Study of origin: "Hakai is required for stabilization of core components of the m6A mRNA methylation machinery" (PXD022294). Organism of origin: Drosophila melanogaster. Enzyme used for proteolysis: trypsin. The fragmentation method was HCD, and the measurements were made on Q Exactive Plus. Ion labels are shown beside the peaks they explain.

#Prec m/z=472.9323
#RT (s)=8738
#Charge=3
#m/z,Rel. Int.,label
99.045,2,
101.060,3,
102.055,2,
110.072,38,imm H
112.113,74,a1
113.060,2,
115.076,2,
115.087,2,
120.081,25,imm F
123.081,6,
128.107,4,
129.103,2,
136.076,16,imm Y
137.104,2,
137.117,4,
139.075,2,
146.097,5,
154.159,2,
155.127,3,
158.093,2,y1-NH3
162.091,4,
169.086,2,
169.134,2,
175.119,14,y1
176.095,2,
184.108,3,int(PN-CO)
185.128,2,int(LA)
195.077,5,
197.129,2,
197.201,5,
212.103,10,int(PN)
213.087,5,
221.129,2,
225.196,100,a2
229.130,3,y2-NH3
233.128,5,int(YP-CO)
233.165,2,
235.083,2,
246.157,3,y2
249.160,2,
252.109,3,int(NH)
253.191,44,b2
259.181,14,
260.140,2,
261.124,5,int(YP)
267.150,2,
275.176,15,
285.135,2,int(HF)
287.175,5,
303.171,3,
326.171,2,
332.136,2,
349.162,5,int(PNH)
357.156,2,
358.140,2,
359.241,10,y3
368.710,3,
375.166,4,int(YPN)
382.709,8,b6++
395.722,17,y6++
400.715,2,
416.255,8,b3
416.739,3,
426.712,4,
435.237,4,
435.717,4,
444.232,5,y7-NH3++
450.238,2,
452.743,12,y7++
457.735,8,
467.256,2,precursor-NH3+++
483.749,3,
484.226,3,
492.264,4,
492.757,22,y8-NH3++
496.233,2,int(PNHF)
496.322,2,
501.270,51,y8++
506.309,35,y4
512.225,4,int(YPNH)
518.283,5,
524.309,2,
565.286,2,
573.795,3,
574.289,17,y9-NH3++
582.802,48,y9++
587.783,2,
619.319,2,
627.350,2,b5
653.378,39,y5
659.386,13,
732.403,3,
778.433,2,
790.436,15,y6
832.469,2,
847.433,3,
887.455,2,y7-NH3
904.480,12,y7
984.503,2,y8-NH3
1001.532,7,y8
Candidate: [Delta:H(2)C(2)]-LLYPNHFFLAR [moderate, 80%]
Precursor neutral mass: 1415.775 Da